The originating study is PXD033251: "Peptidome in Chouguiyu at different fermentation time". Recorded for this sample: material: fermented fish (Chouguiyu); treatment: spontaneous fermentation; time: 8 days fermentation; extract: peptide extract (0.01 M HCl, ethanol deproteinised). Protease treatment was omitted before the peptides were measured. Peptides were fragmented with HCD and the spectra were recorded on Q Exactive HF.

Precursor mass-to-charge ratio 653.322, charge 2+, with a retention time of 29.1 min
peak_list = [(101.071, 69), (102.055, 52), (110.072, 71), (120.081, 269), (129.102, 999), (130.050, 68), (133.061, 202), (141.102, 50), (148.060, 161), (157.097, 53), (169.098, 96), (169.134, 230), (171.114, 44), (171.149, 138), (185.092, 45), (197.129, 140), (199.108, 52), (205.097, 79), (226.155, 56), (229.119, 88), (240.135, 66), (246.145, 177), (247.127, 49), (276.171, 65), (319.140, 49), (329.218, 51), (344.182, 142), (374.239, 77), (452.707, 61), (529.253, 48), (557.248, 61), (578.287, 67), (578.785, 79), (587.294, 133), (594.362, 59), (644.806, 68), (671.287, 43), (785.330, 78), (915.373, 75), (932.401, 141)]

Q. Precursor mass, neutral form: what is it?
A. The calculation (m/z − 1.00728) × 2 returns 1304.629 Da.

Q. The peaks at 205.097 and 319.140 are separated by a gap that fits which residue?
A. The two peaks differ by 114.043; this matches asparagine (N), residue mass 114.043.

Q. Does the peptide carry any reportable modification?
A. None.

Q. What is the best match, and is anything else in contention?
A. FGNTHNNFKLN
Match probability: 0.99

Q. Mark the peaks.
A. imm. F (120.081), y1 (133.061), y2 (246.145), b8 (932.401), b10^2 (587.294), y2-17 (229.119), b10-17^2 (578.785), b2 (205.097), b7 (785.330), y3 (374.239), b8-17 (915.373), imm. H (110.072), precursor-17^2 (644.806), b10-18^2 (578.287), b5 (557.248), b3 (319.140), a5 (529.253), b6 (671.287)

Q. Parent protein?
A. creatine kinase (C7ASM1), residues 3 to 13.

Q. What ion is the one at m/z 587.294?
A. The identity of the m/z 587.294 peak is b10^2: the first 10 residues (FGNTHNNFKL), charge 2+.

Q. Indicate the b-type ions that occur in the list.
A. b2, b3, b5, b6, b7, b8 and b10.

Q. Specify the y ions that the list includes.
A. y1, y2 and y3.